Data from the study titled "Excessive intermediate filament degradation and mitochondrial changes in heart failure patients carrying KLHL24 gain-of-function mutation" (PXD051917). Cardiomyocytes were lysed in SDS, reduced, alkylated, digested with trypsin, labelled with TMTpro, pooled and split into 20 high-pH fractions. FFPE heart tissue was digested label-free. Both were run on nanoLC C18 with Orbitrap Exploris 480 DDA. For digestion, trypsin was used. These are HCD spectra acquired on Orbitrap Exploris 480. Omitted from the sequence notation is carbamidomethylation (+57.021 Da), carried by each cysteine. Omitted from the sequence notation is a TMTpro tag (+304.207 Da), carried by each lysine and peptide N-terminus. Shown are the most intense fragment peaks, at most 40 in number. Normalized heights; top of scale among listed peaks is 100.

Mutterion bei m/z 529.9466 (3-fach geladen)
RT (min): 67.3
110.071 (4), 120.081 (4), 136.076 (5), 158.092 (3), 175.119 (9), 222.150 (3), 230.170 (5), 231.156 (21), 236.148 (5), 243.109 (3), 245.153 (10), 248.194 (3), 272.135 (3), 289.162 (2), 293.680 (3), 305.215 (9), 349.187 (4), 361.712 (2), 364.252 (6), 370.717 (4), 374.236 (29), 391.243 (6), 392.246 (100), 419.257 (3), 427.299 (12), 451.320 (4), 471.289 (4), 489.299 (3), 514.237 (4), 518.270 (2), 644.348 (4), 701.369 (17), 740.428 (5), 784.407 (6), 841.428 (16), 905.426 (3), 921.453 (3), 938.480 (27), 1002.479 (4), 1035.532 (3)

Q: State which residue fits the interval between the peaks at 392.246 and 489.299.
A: A difference of 97.053 is observed; it matches proline (P), residue mass 97.053.

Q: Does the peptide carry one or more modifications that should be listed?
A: Yes. Modification list: oxidation on M6.

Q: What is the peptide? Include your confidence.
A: SPPPGM(+15.99)GLNQNR
Confidence: 0.99

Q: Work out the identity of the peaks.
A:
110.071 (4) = unknown, 120.081 (4) = unknown, 136.076 (5) = unknown, 158.092 (3) = y1-NH3, 175.119 (9) = y1, 222.150 (3) = unknown, 230.170 (5) = unknown, 231.156 (21) = unknown, 236.148 (5) = unknown, 243.109 (3) = NQ internal, 245.153 (10) = unknown, 248.194 (3) = unknown, 272.135 (3) = y2-NH3, 289.162 (2) = y2, 293.680 (3) = unknown, 305.215 (9) = whole tag, 349.187 (4) = PPPG internal, 361.712 (2) = unknown, 364.252 (6) = a1, 370.717 (4) = unknown, 374.236 (29) = unknown, 391.243 (6) = unknown, 392.246 (100) = b1, 419.257 (3) = unknown, 427.299 (12) = unknown, 451.320 (4) = unknown, 471.289 (4) = b2-H2O, 489.299 (3) = b2, 514.237 (4) = y4-NH3, 518.270 (2) = unknown, 644.348 (4) = y5, 701.369 (17) = y6, 740.428 (5) = b5, 784.407 (6) = y7-CH4SO, 841.428 (16) = y8-CH4SO, 905.426 (3) = y8, 921.453 (3) = unknown, 938.480 (27) = y9-CH4SO, 1002.479 (4) = y9, 1035.532 (3) = y10-CH4SO

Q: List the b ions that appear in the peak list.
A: b1, b2 and b5.

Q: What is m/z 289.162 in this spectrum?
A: m/z 289.162 is identified as y2, representing the last 2 residues (NR), charge 1+.

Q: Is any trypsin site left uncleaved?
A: Zero.

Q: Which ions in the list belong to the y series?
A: y1, y2, y5, y6, y8 and y9.